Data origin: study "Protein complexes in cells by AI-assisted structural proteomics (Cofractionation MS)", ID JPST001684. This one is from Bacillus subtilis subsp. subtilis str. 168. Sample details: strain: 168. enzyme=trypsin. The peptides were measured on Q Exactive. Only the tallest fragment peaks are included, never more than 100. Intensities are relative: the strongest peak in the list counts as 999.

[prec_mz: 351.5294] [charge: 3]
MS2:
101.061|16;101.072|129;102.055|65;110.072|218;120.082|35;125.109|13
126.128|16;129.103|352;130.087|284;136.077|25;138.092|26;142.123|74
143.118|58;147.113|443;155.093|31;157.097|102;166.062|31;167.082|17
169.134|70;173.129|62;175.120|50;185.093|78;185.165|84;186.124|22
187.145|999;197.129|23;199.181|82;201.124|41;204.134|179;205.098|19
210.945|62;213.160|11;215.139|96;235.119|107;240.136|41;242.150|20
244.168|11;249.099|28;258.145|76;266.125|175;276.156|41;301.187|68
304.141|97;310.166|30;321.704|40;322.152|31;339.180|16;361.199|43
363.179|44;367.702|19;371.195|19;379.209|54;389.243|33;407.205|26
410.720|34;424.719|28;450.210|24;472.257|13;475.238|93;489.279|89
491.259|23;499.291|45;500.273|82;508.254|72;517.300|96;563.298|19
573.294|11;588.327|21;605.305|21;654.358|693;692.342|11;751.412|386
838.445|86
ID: TLSPHQLEK
P(correct): 99%
Other candidates: none close
Mods: none | Molecular formula: C46H77N13O15 | Share of listed intensity explained: 77% | Bond coverage: 7 of 8 | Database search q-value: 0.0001 | Source protein: Deoxyguanosine kinase (dgk, P37530) | Location: 99-107 | Taxon: Bacillus subtilis | Observed mass: 1051.566 Da
Annotated peaks: y1 (147.113); y2 (276.156); y3 (389.243); y4 (517.300); y5 (654.358); y6 (751.412); y7 (838.445); b2 (215.139); y1-H2O (129.103); y1-NH3 (130.087); y2-H2O (258.145); y4-H2O (499.291); y4-NH3 (500.273); y7-H2O²⁺ (410.720); b2-H2O (197.129); a2 (187.145); int(SP-CO) (157.097); int(SP-H2O) (167.082); int(LS-CO) (173.129); int(SP) (185.093); int(LS) (201.124); int(PH) (235.119); int(QL) (242.150); int(HQ) (266.125); int(SPH-H2O) (304.141); int(SPH) (322.152); int(PHQ) (363.179); int(QLE) (371.195); int(HQL) (379.209); int(SPHQ) (450.210); int(HQLE) (508.254); int(PHQLE) (605.305); Q immonium (101.072); E immonium (102.055); H immonium (110.072)